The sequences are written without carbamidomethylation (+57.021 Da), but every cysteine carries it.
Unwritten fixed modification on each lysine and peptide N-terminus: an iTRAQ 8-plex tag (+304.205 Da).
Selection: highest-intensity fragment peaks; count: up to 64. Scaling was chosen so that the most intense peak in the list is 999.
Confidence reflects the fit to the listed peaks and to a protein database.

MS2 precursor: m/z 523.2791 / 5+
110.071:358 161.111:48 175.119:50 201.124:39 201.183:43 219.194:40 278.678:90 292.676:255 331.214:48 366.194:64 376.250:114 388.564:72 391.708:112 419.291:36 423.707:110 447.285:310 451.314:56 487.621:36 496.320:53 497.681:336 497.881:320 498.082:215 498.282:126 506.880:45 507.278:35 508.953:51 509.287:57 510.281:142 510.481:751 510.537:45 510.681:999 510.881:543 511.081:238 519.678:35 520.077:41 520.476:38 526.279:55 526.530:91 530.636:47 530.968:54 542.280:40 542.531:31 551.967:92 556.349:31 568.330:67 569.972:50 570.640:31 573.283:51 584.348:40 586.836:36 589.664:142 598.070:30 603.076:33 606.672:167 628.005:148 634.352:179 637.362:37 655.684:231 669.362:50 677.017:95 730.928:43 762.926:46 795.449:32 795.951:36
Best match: AAHM(ox)DLEGITM(ox)DREVKR (99%)
Modified residues: oxidation on M4 and oxidation on M11 | Chemical formula: C95[13C]14H186N32[15N]2O35S2 | Monoisotopic mass: 2611.3672 Da | Bond coverage: 10 of 16
Matched peaks:
175.119  y1
496.320  y5(2+)
331.214  y5(3+)
762.926  y10(2+)
508.953  y10(3+)
551.967  y11(3+)
589.664  y12(3+)
628.005  y13(3+)
677.017  y14(3+)
376.250  b1
447.285  b2
584.348  b3
292.676  b3(2+)
366.194  b4(2+)
423.707  b5(2+)
573.283  b8(2+)
669.362  y8-NH3(2+)
730.928  y10-CH4SO(2+)
419.291  a2
556.349  a3
510.481  precursor-CH4SO(5+)
519.678  precursor-H2O(5+)
110.071  imm. H
509.287  y10(3+) iso1
510.681  precursor-CH4SO(5+) iso1
510.881  precursor-CH4SO(5+) iso2
511.081  precursor-CH4SO(5+) iso3

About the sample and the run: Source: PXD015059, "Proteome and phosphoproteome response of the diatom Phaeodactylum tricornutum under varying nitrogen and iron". Biological source: Phaeodactylum tricornutum. Sample conditions: material: cells; fraction: fraction 1. The measurements were made on LTQ Orbitrap Velos.